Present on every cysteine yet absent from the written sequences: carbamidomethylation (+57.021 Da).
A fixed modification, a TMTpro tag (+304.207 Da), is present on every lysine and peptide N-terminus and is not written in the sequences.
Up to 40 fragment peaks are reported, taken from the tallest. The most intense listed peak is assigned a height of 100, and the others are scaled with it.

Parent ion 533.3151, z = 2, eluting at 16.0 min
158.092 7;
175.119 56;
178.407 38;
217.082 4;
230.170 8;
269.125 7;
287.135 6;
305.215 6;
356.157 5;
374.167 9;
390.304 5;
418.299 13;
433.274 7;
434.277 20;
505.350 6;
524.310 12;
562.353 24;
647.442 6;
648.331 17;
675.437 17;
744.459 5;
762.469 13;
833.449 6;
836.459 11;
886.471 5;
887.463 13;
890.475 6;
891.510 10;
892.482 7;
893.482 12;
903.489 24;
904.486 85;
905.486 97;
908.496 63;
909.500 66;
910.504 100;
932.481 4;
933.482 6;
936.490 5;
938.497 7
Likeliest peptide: LGSLSER
Probability correct: 0.99
Competing matches: -
Modified residues: only the fixed ones
Precursor mass error: +0.5 ppm
Share of listed intensity explained: 25%
Bond coverage: 5 of 6
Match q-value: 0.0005
Annotated peaks: 158.092 is y1-NH3, 175.119 is y1, 287.135 is y2-NH3, 305.215 is cleaved tag, 374.167 is y3-NH3, 390.304 is a1, 418.299 is b1, 524.310 is precursor-H2O++, 562.353 is b3, 647.442 is a4, 648.331 is y6, 675.437 is b4, 744.459 is b5-H2O, 762.469 is b5, 891.510 is b6

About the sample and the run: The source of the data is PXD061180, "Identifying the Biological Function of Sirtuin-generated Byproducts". The analysed material came from Homo sapiens. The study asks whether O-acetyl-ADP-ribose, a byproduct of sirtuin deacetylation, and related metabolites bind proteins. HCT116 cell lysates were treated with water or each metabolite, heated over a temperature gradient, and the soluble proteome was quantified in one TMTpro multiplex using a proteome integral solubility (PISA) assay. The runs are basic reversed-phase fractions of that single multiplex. Sample details: strain: HCT116; material: cell lysate; extract: soluble fraction after 48-58 °C heat gradient; multiplexed treatments: water control, O-acetyl-ADP-ribose, ADP-ribose, nicotinamide, NAD, AMP (1 mM each). Peptides were generated by digestion with trypsin. Instrument and fragmentation method: Orbitrap Fusion Lumos, HCD.